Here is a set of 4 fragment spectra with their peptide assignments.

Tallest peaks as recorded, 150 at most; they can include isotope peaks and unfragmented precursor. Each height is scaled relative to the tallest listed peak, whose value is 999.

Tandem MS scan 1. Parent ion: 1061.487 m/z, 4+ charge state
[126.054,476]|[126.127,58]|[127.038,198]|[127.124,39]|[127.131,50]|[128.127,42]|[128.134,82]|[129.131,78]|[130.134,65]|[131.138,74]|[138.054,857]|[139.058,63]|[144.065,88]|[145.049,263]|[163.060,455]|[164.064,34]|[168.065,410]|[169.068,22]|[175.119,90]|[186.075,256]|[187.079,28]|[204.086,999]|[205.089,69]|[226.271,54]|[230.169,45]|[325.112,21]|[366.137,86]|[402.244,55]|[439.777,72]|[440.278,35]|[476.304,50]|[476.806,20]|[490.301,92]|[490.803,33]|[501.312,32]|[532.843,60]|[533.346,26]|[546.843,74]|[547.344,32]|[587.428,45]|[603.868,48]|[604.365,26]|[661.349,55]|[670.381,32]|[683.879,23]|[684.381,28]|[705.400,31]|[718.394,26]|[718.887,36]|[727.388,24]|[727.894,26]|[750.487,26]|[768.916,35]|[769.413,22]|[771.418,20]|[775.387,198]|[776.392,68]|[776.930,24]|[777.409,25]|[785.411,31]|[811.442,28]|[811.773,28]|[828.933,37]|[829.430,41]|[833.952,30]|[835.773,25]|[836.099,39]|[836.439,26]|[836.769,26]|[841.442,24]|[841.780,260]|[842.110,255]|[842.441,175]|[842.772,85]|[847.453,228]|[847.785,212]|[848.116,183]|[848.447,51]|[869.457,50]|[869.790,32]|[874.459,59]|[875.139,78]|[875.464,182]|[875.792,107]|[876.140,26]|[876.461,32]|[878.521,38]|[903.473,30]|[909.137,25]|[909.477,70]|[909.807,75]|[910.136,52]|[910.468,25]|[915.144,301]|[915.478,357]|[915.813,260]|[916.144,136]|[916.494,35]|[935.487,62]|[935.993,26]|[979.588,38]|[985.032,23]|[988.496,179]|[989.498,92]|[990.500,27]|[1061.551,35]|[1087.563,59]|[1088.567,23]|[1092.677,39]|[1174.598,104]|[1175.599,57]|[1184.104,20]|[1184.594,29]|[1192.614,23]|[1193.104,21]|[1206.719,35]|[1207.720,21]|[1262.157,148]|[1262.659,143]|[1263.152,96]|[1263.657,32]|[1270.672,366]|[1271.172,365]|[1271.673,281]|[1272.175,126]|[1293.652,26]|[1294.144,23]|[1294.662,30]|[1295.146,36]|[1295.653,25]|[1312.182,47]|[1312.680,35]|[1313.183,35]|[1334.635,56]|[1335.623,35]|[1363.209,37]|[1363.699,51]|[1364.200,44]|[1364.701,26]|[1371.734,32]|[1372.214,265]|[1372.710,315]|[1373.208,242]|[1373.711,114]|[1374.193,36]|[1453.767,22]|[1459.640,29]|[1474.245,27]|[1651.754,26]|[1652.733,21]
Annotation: y1 at 175.119, y3 at 402.244, y4 at 501.312, y5 at 661.349, y6 at 775.387, y7 at 874.459, y8 at 988.496, y9 at 1087.563, y10 at 1174.598, y11 at 1334.635, b1 at 587.428, b2 at 750.487, b3^2 at 439.777, b4 at 979.588, b4^2 at 490.301, b5 at 1092.677, b5^2 at 546.843, b6 at 1206.719, b6^2 at 603.868, b7^2 at 683.879, b8^2 at 727.388, b9^2 at 776.930, b10^2 at 833.952, b8-H2O^2 at 718.394, b8-NH3^2 at 718.887, oxonium HexNAc fragment at 138.054, oxonium HexNAc fragment at 144.065, oxonium HexNAc-2H2O at 168.065, oxonium HexNAc-H2O at 186.075, oxonium HexNAc at 204.086, oxonium HexHexNAc at 366.137, Y0^3 at 847.453, Y1^3 at 915.144, Y0^2 at 1270.672, Y1^2 at 1372.214, whole tag at 230.169, tag reporter at 126.127, tag reporter at 127.124, tag reporter at 127.131, tag reporter at 128.127, tag reporter at 128.134, tag reporter at 129.131, tag reporter at 130.134, tag reporter at 131.138, oxonium HexNAc fragment 13C at 139.058, oxonium HexNAc-2H2O 13C at 169.068, oxonium HexNAc-H2O 13C at 187.079, oxonium HexNAc 13C at 205.089, b3^2 13C at 440.278, b4^2 13C at 490.803, b5^2 13C at 547.344, b6^2 13C at 604.365, b7^2 13C at 684.381, b8^2 13C at 727.894, y6 13C at 776.392, Y0^3 13C at 847.785, Y0^3 13C2 at 848.116, Y0^3 13C3 at 848.447, Y1^3 13C at 915.478, Y1^3 13C2 at 915.813, Y1^3 13C3 at 916.144, y8 13C at 989.498, y8 13C2 at 990.500, y9 13C at 1088.567, y10 13C at 1175.599, b6 13C at 1207.720, Y0^2 13C at 1271.172, Y0^2 13C2 at 1271.673, Y0^2 13C3 at 1272.175, Y1^2 13C at 1372.710, Y1^2 13C2 at 1373.208, Y1^2 13C3 at 1373.711
Proposed peptide: (tmt)-K(tmt)YQTLN(HexNAc2Hex8)C(cam)SVNVNC(cam)VNIR - good
Residues the ladder does not order: N15-I16

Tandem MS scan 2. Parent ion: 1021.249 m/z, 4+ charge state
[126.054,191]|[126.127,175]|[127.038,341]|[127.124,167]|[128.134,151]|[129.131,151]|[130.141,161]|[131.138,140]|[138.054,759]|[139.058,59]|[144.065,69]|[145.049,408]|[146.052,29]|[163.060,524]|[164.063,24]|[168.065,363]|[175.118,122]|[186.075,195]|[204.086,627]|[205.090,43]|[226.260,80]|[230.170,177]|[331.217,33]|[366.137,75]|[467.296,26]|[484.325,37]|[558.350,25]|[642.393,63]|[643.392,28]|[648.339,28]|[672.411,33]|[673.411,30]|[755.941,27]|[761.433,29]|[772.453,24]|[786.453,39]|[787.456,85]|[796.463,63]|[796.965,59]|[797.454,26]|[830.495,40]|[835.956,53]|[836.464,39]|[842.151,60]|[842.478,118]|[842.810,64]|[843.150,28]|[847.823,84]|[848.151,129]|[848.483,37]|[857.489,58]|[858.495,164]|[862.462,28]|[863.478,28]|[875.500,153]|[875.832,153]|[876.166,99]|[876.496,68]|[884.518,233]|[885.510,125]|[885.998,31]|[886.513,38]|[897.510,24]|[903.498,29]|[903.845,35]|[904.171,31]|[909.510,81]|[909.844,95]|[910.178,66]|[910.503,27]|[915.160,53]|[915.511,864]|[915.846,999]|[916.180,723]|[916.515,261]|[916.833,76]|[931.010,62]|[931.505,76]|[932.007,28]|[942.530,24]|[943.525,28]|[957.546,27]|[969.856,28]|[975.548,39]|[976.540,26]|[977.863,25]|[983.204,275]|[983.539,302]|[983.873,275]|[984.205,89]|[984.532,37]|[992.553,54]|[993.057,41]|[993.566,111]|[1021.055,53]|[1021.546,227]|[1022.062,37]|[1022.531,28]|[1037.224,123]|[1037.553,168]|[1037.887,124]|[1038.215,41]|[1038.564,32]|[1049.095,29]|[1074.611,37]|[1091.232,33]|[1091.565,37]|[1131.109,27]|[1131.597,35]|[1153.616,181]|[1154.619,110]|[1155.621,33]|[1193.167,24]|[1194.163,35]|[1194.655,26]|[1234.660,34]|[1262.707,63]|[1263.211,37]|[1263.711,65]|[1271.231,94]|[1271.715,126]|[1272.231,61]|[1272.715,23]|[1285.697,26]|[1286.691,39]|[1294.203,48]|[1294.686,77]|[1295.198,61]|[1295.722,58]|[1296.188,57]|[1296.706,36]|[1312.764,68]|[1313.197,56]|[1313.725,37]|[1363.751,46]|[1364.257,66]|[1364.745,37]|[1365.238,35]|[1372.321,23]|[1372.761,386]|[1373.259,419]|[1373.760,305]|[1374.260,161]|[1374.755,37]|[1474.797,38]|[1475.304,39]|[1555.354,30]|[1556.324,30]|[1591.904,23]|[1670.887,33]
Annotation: y1 at 175.118, y4 at 484.325, y6 at 642.393, y8 at 884.518, y11 at 1153.616, y12^2 at 755.941, y13 at 1670.887, y13^2 at 835.956, y16^2 at 992.553, y17^2 at 1049.095, b1 at 331.217, b3 at 558.350, b12^2 at 885.998, y4-NH3 at 467.296, oxonium HexNAc fragment at 138.054, oxonium HexNAc fragment at 144.065, oxonium HexNAc-2H2O at 168.065, oxonium HexNAc-H2O at 186.075, oxonium HexNAc at 204.086, oxonium HexHexNAc at 366.137, Y0^3 at 847.823, Y1^3 at 915.511, Y2^3 at 983.204, Y3^3 at 1037.224, Y4^3 at 1091.232, Y0^2 at 1271.231, Y1^2 at 1372.761, Y3^2 at 1555.354, whole tag at 230.170, tag reporter at 126.127, tag reporter at 127.124, tag reporter at 128.134, tag reporter at 129.131, tag reporter at 130.141, tag reporter at 131.138, oxonium HexNAc fragment 13C at 139.058, oxonium HexNAc 13C at 205.090, y6 13C at 643.392, y13^2 13C at 836.464, Y0^3 13C at 848.151, Y0^3 13C2 at 848.483, Y1^3 13C at 915.846, Y1^3 13C2 at 916.180, Y1^3 13C3 at 916.515, Y2^3 13C at 983.539, Y2^3 13C2 at 983.873, Y2^3 13C3 at 984.205, y16^2 13C at 993.057, Y3^3 13C at 1037.553, Y3^3 13C2 at 1037.887, Y3^3 13C3 at 1038.215, Y4^3 13C at 1091.565, y11 13C at 1154.619, y11 13C2 at 1155.621, Y1^2 13C at 1373.259, Y1^2 13C2 at 1373.760, Y1^2 13C3 at 1374.260
Proposed peptide: (tmt)-TN(HexNAc2Hex7)ITLVC(cam)K(tmt)PGDLESAPVLR - good
Residues the ladder does not order: T4-V6, P9-D11, S14-A15, P16-L18

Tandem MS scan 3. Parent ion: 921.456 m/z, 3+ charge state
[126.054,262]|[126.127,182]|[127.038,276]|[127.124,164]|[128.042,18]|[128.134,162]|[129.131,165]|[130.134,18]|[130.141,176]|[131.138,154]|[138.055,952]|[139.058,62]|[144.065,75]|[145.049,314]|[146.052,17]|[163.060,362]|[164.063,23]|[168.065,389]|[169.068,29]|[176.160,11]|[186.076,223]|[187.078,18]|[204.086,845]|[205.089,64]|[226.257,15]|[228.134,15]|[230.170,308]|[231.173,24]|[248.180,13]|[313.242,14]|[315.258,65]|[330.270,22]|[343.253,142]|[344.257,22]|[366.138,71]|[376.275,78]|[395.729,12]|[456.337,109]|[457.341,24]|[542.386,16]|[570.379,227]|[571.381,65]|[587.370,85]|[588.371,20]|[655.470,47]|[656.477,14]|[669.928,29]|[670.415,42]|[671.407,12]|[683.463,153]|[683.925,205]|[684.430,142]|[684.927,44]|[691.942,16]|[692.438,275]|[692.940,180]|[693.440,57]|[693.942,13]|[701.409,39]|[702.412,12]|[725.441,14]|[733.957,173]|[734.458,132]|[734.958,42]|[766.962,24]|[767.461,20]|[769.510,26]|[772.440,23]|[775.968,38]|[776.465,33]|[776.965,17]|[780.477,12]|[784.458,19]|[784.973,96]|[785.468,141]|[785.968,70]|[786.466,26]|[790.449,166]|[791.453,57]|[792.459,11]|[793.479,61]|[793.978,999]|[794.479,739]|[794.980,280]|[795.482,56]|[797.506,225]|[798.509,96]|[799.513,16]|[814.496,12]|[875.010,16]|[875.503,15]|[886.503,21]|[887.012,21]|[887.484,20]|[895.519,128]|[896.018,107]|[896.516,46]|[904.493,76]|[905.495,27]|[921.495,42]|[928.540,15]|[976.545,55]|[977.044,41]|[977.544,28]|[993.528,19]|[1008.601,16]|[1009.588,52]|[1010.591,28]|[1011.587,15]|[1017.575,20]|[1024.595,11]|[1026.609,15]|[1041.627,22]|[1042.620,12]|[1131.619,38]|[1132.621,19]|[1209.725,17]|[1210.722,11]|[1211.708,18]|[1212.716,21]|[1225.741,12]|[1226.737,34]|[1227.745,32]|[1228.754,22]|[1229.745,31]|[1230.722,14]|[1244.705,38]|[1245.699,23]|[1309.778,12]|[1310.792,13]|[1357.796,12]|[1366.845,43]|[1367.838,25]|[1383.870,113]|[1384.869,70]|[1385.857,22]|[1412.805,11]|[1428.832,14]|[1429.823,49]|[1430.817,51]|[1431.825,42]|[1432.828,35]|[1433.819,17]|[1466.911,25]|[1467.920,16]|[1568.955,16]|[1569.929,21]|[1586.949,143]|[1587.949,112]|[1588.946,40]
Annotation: y1 at 376.275, y3 at 587.370, y4 at 701.409, y5 at 814.496, y6 at 928.540, y7 at 1041.627, b1 at 343.253, b2 at 456.337, b3 at 570.379, b4 at 683.463, b5 at 797.506, b7 at 1008.601, y7-NH3 at 1024.595, b5-NH3 at 780.477, a1 at 315.258, a3 at 542.386, a4 at 655.470, a5 at 769.510, oxonium HexNAc fragment at 138.055, oxonium HexNAc fragment at 144.065, oxonium HexNAc-2H2O at 168.065, oxonium HexNAc-H2O at 186.076, oxonium HexNAc at 204.086, oxonium HexHexNAc at 366.138, Y0^2 at 692.438, Y1^2 at 793.978, Y2^2 at 895.519, Y3^2 at 976.545, Y0 at 1383.870, Y1 at 1586.949, internal LN at 228.134, whole tag at 230.170, tag reporter at 126.127, tag reporter at 127.124, tag reporter at 128.134, tag reporter at 129.131, tag reporter at 130.134, tag reporter at 130.141, tag reporter at 131.138, oxonium HexNAc fragment 13C at 139.058, oxonium HexNAc-2H2O 13C at 169.068, oxonium HexNAc-H2O 13C at 187.078, oxonium HexNAc 13C at 205.089, whole tag 13C at 231.173, b1 13C at 344.257, b2 13C at 457.341, b3 13C at 571.381, y3 13C at 588.371, a4 13C at 656.477, Y0^2 13C at 692.940, Y0^2 13C2 at 693.440, Y0^2 13C3 at 693.942, y4 13C at 702.412, Y1^2 13C at 794.479, Y1^2 13C2 at 794.980, Y1^2 13C3 at 795.482, b5 13C at 798.509, b5 13C2 at 799.513, Y2^2 13C at 896.018, Y2^2 13C2 at 896.516, Y3^2 13C at 977.044, Y3^2 13C2 at 977.544, Y0 13C at 1384.869, Y1 13C at 1587.949, Y1 13C2 at 1588.946
Proposed peptide: (tmt)-LLNINPN(HexNAc2Hex6)K(tmt) - good
Residues the ladder does not order: P6-N7

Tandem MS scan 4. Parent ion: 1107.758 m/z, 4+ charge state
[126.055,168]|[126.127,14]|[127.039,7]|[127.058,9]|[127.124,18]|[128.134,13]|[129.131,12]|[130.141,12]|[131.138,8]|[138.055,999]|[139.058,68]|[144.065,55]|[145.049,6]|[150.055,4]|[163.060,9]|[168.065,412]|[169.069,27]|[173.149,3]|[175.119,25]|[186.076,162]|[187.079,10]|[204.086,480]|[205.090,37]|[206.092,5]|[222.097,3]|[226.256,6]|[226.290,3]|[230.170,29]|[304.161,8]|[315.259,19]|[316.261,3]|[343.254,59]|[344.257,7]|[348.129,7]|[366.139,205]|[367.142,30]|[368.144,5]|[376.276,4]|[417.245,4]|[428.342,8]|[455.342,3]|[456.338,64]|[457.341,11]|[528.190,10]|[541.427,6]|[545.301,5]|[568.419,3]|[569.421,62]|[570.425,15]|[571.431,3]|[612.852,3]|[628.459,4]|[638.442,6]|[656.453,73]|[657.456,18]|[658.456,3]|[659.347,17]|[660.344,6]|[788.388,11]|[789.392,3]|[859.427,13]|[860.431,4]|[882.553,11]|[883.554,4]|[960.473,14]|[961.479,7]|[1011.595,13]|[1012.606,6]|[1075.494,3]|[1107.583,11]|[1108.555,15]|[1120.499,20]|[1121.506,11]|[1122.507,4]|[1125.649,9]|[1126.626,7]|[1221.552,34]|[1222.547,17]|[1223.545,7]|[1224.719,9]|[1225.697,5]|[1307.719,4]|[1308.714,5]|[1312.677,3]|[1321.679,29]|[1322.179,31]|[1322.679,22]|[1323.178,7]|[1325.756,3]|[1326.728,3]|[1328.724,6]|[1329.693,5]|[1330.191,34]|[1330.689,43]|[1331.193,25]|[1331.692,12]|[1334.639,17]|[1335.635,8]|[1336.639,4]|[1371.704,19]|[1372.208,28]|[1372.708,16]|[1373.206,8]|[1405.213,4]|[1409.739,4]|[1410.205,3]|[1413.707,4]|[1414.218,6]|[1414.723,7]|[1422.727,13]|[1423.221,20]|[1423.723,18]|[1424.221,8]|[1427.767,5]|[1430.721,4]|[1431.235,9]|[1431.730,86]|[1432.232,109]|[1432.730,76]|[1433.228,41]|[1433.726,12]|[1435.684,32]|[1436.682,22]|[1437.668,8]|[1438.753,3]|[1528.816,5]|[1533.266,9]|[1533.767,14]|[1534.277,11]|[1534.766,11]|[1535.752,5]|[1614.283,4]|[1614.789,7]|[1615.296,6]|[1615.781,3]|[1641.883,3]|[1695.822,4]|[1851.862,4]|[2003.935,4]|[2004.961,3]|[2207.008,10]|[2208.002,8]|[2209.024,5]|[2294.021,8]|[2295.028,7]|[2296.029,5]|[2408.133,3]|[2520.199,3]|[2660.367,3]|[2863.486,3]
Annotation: y1 at 175.119, y5 at 659.347, y6 at 788.388, y7 at 859.427, y8 at 960.473, y9 at 1120.499, y10 at 1221.552, y11 at 1334.639, y12 at 1435.684, b1 at 343.254, b2 at 456.338, b3 at 569.421, b4 at 656.453, b6 at 882.553, b7 at 1011.595, a1 at 315.259, a4 at 628.459, oxonium HexNAc fragment at 138.055, oxonium HexNAc fragment at 144.065, oxonium HexNAc-2H2O at 168.065, oxonium HexNAc-H2O at 186.076, oxonium HexNAc at 204.086, oxonium HexHexNAc at 366.139, Y0^2 at 1330.191, Y1^2 at 1431.730, whole tag at 230.170, tag reporter at 126.127, tag reporter at 127.124, tag reporter at 128.134, tag reporter at 129.131, tag reporter at 130.141, tag reporter at 131.138, oxonium HexNAc fragment 13C at 139.058, oxonium HexNAc-2H2O 13C at 169.069, oxonium HexNAc-H2O 13C at 187.079, oxonium HexNAc 13C at 205.090, oxonium HexNAc 13C2 at 206.092, a1 13C at 316.261, b1 13C at 344.257, oxonium HexHexNAc 13C at 367.142, oxonium HexHexNAc 13C2 at 368.144, b2 13C at 457.341, b3 13C at 570.425, b3 13C2 at 571.431, b4 13C at 657.456, b4 13C2 at 658.456, y6 13C at 789.392, y7 13C at 860.431, b6 13C at 883.554, y8 13C at 961.479, b7 13C at 1012.606, y9 13C at 1121.506, y9 13C2 at 1122.507, y10 13C at 1222.547, y10 13C2 at 1223.545, Y0^2 13C at 1330.689, Y0^2 13C2 at 1331.193, Y0^2 13C3 at 1331.692, y11 13C at 1335.635, y11 13C2 at 1336.639, Y1^2 13C at 1432.232, Y1^2 13C2 at 1432.730, Y1^2 13C3 at 1433.228, y12 13C at 1436.682
Proposed peptide: (tmt)-IIISPEENVTLTC(cam)TAENQLER, glycosylated (about 1769 Da of glycan, composition uncertain) - good

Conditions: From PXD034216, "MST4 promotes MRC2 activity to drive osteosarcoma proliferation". The sample was obtained from Homo sapiens. Conditions of this sample: strain: SaOS-2; material: osteosarcoma cells; tmt mix: MST4 overexpression and empty vector control, three replicates each. Digestion protease: trypsin. Spectra were acquired by HCD fragmentation; the instrument was Orbitrap Fusion.